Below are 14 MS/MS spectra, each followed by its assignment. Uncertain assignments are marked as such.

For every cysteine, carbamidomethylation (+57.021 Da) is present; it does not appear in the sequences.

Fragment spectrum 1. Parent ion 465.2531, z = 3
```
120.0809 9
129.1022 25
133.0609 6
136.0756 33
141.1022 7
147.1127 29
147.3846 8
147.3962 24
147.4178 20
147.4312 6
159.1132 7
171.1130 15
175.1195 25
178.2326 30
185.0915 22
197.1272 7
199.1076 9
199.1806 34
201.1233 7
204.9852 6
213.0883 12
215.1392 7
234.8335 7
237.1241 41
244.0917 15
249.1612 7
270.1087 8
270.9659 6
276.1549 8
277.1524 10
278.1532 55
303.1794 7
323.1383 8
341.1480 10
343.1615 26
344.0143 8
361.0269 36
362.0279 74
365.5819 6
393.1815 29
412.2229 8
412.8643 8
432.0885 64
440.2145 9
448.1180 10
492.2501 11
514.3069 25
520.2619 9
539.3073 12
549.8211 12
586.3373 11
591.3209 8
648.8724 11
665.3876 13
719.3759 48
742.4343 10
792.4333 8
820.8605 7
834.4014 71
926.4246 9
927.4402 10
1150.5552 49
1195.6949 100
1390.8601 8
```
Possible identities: no peptide assigned
Neutral mass: 1392.737 Da

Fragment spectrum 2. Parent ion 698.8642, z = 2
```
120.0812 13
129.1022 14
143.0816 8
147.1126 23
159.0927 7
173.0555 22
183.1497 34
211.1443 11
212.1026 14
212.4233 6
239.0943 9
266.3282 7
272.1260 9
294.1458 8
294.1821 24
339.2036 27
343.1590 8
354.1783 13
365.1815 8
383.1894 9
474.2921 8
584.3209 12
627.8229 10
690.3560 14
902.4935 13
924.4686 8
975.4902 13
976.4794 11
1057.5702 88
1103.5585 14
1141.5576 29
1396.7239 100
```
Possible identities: no confident match
Neutral mass: 1395.714 Da

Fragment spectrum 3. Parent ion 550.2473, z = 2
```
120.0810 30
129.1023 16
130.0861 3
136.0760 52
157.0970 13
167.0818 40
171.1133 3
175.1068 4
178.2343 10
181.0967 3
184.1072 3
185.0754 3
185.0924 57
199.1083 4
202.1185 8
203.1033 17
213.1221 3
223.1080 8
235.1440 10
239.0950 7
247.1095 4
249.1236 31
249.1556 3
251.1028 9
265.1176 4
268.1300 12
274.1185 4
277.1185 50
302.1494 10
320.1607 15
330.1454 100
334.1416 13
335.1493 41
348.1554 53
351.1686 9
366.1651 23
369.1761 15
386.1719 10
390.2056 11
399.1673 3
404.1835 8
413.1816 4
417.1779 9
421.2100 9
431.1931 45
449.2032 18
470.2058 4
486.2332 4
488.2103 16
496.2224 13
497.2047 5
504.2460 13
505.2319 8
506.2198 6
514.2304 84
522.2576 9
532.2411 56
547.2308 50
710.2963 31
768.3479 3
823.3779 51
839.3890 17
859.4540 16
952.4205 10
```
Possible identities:
1) FELYPDCR, likely, 80%
2) other, long shot, 20%
Neutral mass: 1098.480 Da
Marked peaks:
mz,ion
120.0810,immonium F
136.0760,immonium Y
249.1236,a2
274.1185,y4(2+)
277.1185,b2
335.1493,y2
390.2056,b3
547.2308,y4
710.2963,y5
823.3779,y6
952.4205,y7

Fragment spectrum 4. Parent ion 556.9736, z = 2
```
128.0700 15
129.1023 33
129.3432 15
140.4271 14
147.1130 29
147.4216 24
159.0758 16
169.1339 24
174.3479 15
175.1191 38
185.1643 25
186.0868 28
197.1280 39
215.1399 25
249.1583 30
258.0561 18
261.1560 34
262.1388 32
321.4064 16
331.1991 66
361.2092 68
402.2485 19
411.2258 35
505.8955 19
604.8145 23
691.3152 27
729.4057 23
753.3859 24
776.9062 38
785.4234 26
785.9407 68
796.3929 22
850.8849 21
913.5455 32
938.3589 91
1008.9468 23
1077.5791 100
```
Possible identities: not identified
Neutral mass: 1111.933 Da

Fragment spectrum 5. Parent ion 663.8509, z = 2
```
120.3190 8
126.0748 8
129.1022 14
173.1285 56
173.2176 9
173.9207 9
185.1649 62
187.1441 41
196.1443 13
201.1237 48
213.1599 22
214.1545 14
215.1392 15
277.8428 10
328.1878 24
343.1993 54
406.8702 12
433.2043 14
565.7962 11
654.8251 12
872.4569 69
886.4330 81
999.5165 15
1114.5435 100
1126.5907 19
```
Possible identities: unknown
Neutral mass: 1325.687 Da

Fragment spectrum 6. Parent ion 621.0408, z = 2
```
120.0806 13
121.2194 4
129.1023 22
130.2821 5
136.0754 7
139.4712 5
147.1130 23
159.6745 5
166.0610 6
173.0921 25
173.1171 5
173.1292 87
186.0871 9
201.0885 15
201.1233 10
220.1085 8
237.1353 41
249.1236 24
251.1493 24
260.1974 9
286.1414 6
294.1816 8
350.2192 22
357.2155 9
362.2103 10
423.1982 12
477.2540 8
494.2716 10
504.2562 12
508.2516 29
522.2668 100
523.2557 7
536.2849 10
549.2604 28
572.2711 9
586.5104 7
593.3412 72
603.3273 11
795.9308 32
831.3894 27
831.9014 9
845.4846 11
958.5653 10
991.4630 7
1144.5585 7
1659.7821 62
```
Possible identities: unassigned
Neutral mass: 1240.067 Da

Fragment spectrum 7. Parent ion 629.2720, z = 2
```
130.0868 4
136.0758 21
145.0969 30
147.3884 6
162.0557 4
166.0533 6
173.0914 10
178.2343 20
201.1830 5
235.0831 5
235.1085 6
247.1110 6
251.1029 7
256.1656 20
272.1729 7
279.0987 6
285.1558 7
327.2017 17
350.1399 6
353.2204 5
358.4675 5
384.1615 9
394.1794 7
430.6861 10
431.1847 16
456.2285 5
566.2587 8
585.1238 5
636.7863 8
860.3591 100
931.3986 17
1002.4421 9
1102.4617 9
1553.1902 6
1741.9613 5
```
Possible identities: no peptide assigned
Neutral mass: 1256.529 Da

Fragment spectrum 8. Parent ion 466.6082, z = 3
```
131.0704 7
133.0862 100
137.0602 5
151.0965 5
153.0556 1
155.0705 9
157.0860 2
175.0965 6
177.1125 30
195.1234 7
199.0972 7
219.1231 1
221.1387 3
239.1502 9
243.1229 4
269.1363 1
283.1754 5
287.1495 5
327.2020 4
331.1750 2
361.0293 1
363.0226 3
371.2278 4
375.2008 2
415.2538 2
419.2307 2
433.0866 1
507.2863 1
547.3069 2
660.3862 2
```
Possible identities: none found
Neutral mass: 1396.803 Da

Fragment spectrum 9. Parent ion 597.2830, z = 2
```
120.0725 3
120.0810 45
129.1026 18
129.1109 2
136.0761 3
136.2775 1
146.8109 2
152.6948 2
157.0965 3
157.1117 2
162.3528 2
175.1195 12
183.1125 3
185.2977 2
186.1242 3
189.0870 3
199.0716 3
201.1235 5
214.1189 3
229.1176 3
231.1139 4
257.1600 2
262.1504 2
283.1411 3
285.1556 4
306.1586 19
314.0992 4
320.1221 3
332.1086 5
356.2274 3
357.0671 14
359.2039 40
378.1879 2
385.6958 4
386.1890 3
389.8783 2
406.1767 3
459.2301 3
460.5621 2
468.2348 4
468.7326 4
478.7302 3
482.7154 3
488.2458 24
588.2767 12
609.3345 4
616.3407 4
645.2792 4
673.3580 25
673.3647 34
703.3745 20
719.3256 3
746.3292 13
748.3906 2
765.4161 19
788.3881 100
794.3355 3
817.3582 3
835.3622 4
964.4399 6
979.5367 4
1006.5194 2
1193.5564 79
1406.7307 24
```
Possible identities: none found
Neutral mass: 1192.551 Da

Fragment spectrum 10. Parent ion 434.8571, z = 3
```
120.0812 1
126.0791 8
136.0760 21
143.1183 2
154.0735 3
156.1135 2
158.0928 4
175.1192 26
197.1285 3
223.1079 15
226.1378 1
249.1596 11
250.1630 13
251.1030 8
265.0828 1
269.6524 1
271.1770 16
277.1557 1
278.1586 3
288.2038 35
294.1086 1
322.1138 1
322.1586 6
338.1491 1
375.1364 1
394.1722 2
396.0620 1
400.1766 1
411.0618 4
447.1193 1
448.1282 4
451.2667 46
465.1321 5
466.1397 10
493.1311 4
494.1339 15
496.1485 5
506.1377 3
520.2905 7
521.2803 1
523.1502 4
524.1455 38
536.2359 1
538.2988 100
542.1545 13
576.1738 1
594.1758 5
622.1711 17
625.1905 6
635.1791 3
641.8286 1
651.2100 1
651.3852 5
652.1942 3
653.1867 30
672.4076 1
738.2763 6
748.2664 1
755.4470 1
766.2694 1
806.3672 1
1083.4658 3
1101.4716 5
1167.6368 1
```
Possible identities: no reliable match
Neutral mass: 1301.549 Da

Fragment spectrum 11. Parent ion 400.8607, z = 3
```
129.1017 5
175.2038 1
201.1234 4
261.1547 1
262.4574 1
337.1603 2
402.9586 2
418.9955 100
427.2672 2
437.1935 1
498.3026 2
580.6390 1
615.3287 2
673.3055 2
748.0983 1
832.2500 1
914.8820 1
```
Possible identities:
1) VDLAEHAACSK, toss-up, 60%
2) other, toss-up, 40%
Neutral mass: 1199.560 Da
Marked peaks:
mz,ion
129.1017,y1-H2O
337.1603,y6(2+)
437.1935,y8(2+)
673.3055,y6

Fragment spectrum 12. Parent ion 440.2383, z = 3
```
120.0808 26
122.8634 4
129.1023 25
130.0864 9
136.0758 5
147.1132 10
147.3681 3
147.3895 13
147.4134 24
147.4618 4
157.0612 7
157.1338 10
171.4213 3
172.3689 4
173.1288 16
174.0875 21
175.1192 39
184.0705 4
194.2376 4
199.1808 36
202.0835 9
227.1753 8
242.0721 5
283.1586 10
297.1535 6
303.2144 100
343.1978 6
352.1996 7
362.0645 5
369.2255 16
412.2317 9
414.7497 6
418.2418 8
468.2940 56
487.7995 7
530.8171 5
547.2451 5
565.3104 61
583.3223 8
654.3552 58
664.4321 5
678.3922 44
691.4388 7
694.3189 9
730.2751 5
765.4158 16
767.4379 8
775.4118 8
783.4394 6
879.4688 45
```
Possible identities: unknown
Neutral mass: 1317.693 Da

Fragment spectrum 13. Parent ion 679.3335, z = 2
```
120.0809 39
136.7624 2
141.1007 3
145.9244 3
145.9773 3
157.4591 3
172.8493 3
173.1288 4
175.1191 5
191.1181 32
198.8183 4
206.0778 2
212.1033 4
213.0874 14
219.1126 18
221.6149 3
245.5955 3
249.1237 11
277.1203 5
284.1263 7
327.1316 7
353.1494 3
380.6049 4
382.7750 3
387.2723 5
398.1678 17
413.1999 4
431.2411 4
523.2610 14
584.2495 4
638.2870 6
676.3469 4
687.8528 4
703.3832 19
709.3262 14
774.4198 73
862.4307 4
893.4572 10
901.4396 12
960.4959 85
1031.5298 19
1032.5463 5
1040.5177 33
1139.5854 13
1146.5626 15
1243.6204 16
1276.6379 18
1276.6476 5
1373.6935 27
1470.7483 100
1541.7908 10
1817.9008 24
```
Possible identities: no confident match
Neutral mass: 1356.652 Da

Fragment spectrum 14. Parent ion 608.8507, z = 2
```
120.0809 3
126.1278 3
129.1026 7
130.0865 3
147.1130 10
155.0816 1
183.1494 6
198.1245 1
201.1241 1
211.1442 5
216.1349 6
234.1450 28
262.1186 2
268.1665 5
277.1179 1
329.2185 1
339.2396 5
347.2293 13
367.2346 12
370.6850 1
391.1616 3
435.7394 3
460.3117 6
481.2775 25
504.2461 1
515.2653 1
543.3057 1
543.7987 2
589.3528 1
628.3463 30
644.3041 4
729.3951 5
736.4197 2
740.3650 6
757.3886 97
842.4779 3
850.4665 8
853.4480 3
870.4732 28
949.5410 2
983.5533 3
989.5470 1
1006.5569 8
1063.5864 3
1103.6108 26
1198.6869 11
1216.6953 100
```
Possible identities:
1) LELCGALLLSK, very likely, 85%
2) other, long shot, 15%
Modifications: only the fixed ones
Chemical formula: C54H97N13O16S
Share of listed intensity explained: 69%
Neutral mass: 1215.687 Da
Marked peaks:
mz,ion
129.1026,y1-H2O
130.0865,y1-NH3
147.1130,y1
201.1241,internal-LS
216.1349,y2-H2O
234.1450,y2
329.2185,y3-H2O
347.2293,y3
460.3117,y4
543.3057,y10-H2O(2+)
543.7987,y10-NH3(2+)
644.3041,b6
729.3951,a7
757.3886,b7
842.4779,a8
870.4732,b8
983.5533,b9
1103.6108,y10
1216.6953,precursor

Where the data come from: Organisms in this study: Spodoptera frugiperda and Trichoplusia ni. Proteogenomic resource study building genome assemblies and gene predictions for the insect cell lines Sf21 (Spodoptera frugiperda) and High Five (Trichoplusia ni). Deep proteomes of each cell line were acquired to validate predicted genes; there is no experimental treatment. The proteins underwent trypsin digestion. The software merged each recognised isotope cluster into one peak at charge 1.